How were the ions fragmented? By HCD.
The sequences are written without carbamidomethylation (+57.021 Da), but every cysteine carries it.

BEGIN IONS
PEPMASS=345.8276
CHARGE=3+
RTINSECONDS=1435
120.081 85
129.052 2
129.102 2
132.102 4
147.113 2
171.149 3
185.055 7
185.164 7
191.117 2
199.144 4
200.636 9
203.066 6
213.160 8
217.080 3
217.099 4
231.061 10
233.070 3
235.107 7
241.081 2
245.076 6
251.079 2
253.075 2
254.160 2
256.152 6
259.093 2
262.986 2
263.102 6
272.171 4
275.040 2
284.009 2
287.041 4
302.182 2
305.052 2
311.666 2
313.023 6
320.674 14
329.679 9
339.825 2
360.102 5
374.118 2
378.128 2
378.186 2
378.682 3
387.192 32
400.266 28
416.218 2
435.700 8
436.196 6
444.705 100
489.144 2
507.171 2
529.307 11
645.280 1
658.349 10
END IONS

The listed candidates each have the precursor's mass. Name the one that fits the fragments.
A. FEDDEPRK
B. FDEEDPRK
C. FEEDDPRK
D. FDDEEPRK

Final answer: D, FDDEEPRK.

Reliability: firm
Fragment assignments:
imm(F)	120.081
y1-H2O	129.102
y1	147.113
y3^2	200.636
int DD-CO	203.066
int DE-CO	217.080
int DD	231.061
a2	235.107
int EE-H2O	241.081
int DE	245.076
int PR	254.160
y4-H2O^2	256.152
int EE	259.093
b2	263.102
y5-H2O^2	320.674
y5^2	329.679
precursor-H2O^3	339.825
int DDE	360.102
int DEE	374.118
b3	378.128
y6-H2O^2	378.186
y6-NH3^2	378.682
y6^2	387.192
y3	400.266
y7-H2O^2	435.700
y7-NH3^2	436.196
y7^2	444.705
int DDEE	489.144
b4	507.171
y4	529.307
y5	658.349